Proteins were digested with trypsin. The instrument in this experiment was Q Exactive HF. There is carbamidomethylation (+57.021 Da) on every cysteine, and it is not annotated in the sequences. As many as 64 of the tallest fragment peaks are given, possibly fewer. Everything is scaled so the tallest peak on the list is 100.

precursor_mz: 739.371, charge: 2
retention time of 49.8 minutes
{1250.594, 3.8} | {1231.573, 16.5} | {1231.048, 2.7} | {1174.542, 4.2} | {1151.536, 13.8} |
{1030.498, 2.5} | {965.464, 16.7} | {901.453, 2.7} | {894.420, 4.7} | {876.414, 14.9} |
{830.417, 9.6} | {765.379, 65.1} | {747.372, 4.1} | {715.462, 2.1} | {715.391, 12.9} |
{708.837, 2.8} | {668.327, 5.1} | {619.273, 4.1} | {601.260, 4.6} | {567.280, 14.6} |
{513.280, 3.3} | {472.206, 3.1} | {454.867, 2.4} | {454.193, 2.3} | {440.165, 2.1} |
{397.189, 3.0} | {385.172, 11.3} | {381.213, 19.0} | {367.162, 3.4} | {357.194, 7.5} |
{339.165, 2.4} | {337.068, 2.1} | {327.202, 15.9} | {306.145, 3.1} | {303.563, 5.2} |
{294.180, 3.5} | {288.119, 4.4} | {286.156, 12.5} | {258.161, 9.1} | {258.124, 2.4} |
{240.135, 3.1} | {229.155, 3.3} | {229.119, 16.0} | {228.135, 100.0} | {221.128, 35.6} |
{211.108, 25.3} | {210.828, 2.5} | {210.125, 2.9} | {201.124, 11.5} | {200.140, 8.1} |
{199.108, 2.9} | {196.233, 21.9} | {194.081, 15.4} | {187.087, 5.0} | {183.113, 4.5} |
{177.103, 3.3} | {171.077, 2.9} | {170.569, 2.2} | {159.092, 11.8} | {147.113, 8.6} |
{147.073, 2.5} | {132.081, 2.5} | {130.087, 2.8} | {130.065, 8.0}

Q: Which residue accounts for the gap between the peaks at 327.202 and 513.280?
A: Measured gap 186.078 versus residue mass 186.079: a match to tryptophan (W).

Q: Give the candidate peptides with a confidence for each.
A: VQVWAQ[Deamidated]PTGESFK
Confidence in the match: 99%
Runners-up: none in contention

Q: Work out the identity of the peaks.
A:
130.087 y1-NH3
147.113 y1
159.092 immonium W
199.108 internal PT
200.140 a2
210.125 b2-H2O
211.108 b2-NH3
228.135 b2
258.124 internal WA
258.161 internal VW-CO
286.156 internal VW
288.119 internal TGE
294.180 y2
327.202 b3
357.194 internal VWA
381.213 y3
385.172 internal Q[Deamidated]PTG
472.206 internal PTGES
513.280 b4
567.280 y5
619.273 internal PTGESF
668.327 y6
747.372 y7-H2O
765.379 y7
876.414 y8-H2O
894.420 y8
965.464 y9
1151.536 y10
1250.594 y11

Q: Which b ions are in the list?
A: b2, b3 and b4.